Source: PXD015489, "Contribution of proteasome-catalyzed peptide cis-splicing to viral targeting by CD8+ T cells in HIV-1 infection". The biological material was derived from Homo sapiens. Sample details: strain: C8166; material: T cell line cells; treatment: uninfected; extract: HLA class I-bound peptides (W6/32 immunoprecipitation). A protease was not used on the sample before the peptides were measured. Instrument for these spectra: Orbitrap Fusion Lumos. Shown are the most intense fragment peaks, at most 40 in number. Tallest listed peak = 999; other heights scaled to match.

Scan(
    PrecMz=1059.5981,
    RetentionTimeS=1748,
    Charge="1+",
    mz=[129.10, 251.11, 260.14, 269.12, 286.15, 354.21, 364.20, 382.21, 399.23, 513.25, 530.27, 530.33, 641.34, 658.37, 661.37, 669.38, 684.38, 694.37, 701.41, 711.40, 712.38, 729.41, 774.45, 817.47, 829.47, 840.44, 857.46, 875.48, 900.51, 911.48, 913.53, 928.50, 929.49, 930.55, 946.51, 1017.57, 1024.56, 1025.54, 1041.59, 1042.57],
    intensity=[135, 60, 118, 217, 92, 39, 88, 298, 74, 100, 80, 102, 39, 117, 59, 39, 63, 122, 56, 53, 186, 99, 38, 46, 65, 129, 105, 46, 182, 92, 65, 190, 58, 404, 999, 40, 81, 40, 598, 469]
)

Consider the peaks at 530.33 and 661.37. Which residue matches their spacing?
The difference is 131.04, which corresponds to methionine (M), residue mass 131.04.

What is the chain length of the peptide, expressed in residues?
9 residues.

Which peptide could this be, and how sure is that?
ERIMKAQAL (confident, 99%)

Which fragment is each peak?
internal MK: 260.14
b2: 286.15
b3: 399.23
b4-17: 513.25
b4: 530.27
y5: 530.33
b5-17: 641.34
b5: 658.37
y6: 661.37
a6: 701.41
b6-18: 711.40
b6-17: 712.38
b6: 729.41
y7: 774.45
a7: 829.47
b7-17: 840.44
b7: 857.46
a8: 900.51
b8-17: 911.48
y8-17: 913.53
b8: 928.50
y8: 930.55
precursor-18: 1041.59
precursor-17: 1042.57

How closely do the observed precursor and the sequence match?
The error is +0.2 ppm relative to the theoretical m/z of 1059.5979.

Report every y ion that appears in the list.
y5, y6, y7 and y8.